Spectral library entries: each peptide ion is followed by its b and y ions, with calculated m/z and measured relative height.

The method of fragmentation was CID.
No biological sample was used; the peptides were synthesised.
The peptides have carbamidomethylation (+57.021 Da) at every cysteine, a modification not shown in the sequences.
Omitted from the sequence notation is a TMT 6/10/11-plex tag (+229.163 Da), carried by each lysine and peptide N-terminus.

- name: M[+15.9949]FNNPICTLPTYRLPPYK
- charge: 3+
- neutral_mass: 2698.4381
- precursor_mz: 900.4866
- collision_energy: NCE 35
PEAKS
974.550 | 100 [y(14)++]
733.445 | 91 [y(4)+]
869.482 | 81 [y(12)++]
376.276 | 72 [y(1)+]
682.400 | 72 [y(9)++]
846.529 | 69 [y(5)+]
789.466 | 62 [y(11)++]
1363.794 | 56 [y(9)+]
1162.127 | 53 [y(17)++]
849.413 | 44 [b(5)+]
752.360 | 34 [b(4)+]
984.008 | 31 [b(14)++]
1031.572 | 31 [y(15)++]
377.206 | 25 [b(1)+]
633.874 | 25 [y(8)++]
1088.593 | 25 [y(16)++]
927.466 | 22 [b(13)++]
738.942 | 19 [y(10)++]
636.392 | 16 [y(3)+]
962.497 | 16 [b(6)+]
1032.534 | 16 [b(15)++]
1336.659 | 12 [b(9)+]
524.274 | 9 [b(2)+]
1122.527 | 9 [b(7)+]
1223.575 | 9 [b(8)+]
367.226 | 6 [y(4)++]
501.819 | 6 [y(6)++]
539.339 | 6 [y(2)+]
583.350 | 6 [y(7)++]
638.317 | 6 [b(3)+]
926.024 | 6 [y(13)++]
1002.630 | 6 [y(6)+]
1081.060 | 6 [b(16)++]
1165.693 | 6 [y(7)+]
1476.878 | 6 [y(10)+]
1577.925 | 6 [y(11)+]
1266.741 | 3 [y(8)+]
1737.956 | 3 [y(12)+]

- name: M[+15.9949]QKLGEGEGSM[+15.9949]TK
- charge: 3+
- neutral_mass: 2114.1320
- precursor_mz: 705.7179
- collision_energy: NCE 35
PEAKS
674.371 | 100 [b(8)++]
581.339 | 33 [b(6)++]
768.412 | 33 [y(5)+]
954.476 | 33 [y(7)+]

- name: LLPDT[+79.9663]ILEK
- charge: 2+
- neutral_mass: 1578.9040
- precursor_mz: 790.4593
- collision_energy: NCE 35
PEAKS
456.338 | 100 [b(2)+]
731.486 | 79 [y(4)+]
1124.580 | 64 [y(7)+]
668.418 | 57 [b(4)+]
343.254 | 48 [b(1)+]
376.276 | 45 [y(1)+]
618.402 | 39 [y(3)+]
1027.527 | 30 [y(6)+]
505.318 | 19 [y(2)+]
1204.643 | 16 [b(8)+]
912.500 | 15 [y(5)+]
1237.664 | 14 [y(8)+]
619.336 | 11 [y(8)++]
1075.600 | 10 [b(7)+]
514.267 | 4 [y(6)++]
553.391 | 4 [b(3)+]
849.432 | 2 [b(5)+]
962.516 | 2 [b(6)+]
366.247 | 1 [y(4)++]

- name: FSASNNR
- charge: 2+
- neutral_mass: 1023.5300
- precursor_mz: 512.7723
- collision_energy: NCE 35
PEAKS
490.237 | 100 [y(4)+]
648.306 | 66 [y(6)+]
535.308 | 51 [b(3)+]
850.426 | 48 [b(6)+]
736.383 | 38 [b(5)+]
464.271 | 37 [b(2)+]
377.239 | 36 [b(1)+]
622.340 | 36 [b(4)+]
175.119 | 24 [y(1)+]
561.274 | 16 [y(5)+]
403.205 | 7 [y(3)+]
289.162 | 4 [y(2)+]
245.622 | 2 [y(4)++]